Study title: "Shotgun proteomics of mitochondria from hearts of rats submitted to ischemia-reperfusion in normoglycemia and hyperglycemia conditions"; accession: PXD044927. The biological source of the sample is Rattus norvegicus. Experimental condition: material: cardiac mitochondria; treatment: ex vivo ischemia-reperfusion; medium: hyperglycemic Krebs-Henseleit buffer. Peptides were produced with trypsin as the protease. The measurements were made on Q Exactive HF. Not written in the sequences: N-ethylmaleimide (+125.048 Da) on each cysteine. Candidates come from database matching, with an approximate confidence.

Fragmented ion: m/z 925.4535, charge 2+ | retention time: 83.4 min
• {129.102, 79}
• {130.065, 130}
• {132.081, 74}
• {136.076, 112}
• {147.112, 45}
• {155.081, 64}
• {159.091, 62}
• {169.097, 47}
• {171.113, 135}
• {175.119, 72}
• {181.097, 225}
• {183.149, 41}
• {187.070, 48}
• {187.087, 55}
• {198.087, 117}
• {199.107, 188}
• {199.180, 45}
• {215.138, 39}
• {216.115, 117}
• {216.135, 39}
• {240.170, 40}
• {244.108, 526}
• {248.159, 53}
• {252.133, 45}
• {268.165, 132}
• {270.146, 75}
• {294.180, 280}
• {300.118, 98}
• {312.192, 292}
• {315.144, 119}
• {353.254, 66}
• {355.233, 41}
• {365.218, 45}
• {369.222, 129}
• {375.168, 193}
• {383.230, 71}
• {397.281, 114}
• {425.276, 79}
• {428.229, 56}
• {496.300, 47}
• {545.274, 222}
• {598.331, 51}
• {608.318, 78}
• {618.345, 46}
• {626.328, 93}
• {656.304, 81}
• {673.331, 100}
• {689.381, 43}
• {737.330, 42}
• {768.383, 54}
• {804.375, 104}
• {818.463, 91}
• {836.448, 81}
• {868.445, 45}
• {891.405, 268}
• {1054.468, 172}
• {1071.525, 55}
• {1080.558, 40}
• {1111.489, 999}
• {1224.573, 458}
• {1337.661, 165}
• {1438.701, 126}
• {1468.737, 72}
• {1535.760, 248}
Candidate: GWAPTLIGYSMQGLCK (99%)
Modified residues: only the fixed ones | Formula: C84H128N20O23S2 | Explained intensity: 75% | Taxon: Rattus norvegicus | Precursor neutral mass: 1848.892 Da | Stretches of unproven order: G1-W2, G13-L14
Annotation:
• {129.102, 79} "y(1)-H2O"
• {130.065, 130} "n/a"
• {132.081, 74} "n/a"
• {136.076, 112} "immonium Y"
• {147.112, 45} "y(1)"
• {155.081, 64} "n/a"
• {159.091, 62} "immonium W"
• {169.097, 47} "AP internal"
• {171.113, 135} "IG internal"
• {175.119, 72} "n/a"
• {181.097, 225} "PT-H2O internal"
• {183.149, 41} "n/a"
• {187.070, 48} "n/a"
• {187.087, 55} "n/a"
• {198.087, 117} "n/a"
• {199.107, 188} "PT internal"
• {199.180, 45} "n/a"
• {215.138, 39} "TL internal"
• {216.115, 117} "a(2)"
• {216.135, 39} "n/a"
• {240.170, 40} "n/a"
• {244.108, 526} "b(2)"
• {248.159, 53} "n/a"
• {252.133, 45} "APT-H2O internal"
• {268.165, 132} "n/a"
• {270.146, 75} "APT internal"
• {294.180, 280} "PTL-H2O internal"
• {300.118, 98} "n/a"
• {312.192, 292} "PTL internal"
• {315.144, 119} "b(3)"
• {353.254, 66} "n/a"
• {355.233, 41} "n/a"
• {365.218, 45} "n/a"
• {369.222, 129} "n/a"
• {375.168, 193} "y(2)"
• {383.230, 71} "APTL internal"
• {397.281, 114} "n/a"
• {425.276, 79} "PTLI internal"
• {428.229, 56} "n/a"
• {496.300, 47} "n/a"
• {545.274, 222} "y(4)"
• {598.331, 51} "a(6)"
• {608.318, 78} "b(6)-H2O"
• {618.345, 46} "n/a"
• {626.328, 93} "b(6)"
• {656.304, 81} "y(5)-NH3"
• {673.331, 100} "y(5)"
• {689.381, 43} "n/a"
• {737.330, 42} "n/a"
• {768.383, 54} "y(13)++"
• {804.375, 104} "y(6)"
• {818.463, 91} "n/a"
• {836.448, 81} "n/a"
• {868.445, 45} "n/a"
• {891.405, 268} "y(7)"
• {1054.468, 172} "y(8)"
• {1071.525, 55} "n/a"
• {1080.558, 40} "n/a"
• {1111.489, 999} "y(9)"
• {1224.573, 458} "y(10)"
• {1337.661, 165} "y(11)"
• {1438.701, 126} "y(12)"
• {1468.737, 72} "n/a"
• {1535.760, 248} "y(13)"